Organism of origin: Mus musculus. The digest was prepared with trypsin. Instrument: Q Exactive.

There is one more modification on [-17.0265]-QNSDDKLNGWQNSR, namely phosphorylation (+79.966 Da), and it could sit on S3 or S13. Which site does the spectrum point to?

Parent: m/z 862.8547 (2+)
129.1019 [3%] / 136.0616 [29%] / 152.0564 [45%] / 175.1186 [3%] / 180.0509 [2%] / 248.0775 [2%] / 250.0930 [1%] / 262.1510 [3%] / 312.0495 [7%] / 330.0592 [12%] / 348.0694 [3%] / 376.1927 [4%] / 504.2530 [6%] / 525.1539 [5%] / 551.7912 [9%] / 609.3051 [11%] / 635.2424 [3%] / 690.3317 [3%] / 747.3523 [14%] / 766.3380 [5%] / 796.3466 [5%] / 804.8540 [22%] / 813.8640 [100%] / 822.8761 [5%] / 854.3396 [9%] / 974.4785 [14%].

The site turns out to be S3: [-17.0265]-QNS[+79.9663]DDKLNGWQNSR. y10²⁺ at 609.3051, y6 at 747.3523 and y8 at 974.4785 can be explained by S3 but not by S13.

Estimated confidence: high, 99%
Assignments:
175.1186 y1
262.1510 y2
376.1927 y3
504.2530 y4
525.1539 b5-H3PO4
551.7912 y9²⁺
609.3051 y10²⁺
690.3317 y5
747.3523 y6
766.3380 b7-H3PO4
813.8640 precursor-H3PO4²⁺
854.3396 precursor-NH3²⁺
974.4785 y8